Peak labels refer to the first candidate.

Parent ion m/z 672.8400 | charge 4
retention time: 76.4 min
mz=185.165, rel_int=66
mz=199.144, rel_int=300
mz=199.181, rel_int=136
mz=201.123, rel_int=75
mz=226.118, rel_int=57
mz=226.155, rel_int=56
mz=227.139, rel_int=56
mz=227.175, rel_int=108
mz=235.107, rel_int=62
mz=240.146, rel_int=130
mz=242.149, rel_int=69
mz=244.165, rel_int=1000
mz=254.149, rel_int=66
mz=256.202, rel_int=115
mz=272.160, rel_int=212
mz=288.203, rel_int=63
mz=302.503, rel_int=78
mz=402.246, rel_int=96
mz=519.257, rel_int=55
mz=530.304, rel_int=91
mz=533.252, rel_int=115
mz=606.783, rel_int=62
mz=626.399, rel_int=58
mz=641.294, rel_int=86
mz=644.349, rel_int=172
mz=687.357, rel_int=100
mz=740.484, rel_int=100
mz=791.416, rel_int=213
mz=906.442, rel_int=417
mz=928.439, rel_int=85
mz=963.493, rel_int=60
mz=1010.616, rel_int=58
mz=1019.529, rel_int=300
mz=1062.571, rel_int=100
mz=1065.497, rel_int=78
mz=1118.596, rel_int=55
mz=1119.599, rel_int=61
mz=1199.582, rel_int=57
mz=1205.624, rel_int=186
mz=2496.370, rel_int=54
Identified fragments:
ion	m/z
y2	288.203
y3	402.246
y4	530.304
y5	644.349
y6	791.416
y7	906.442
y8	1019.529
y9	1118.596
y10	1205.624
b2	272.160
b10	1199.582
b2-H2O	254.149
a2	244.165
int(IL-CO)	199.181
int(IL)	227.175
int(FS)	235.107
y9 M+1	1119.599
Suggested sequence: [Carbamidomethyl]-TILDDLRAEDHFSVIDFNQNIR (confidence 0.70) / none of these (confidence 0.30)
Measured neutral mass: 2687.331 Da

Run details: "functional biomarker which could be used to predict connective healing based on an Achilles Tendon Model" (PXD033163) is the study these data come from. The sample material stems from Homo sapiens. The sample: material: Achilles tendon biopsy; clinical group: acute Achilles tendon rupture; method: C18 nanoLC, Q Exactive HF, data-dependent HCD. The proteins were cleaved with trypsin. How were the ions fragmented? By HCD.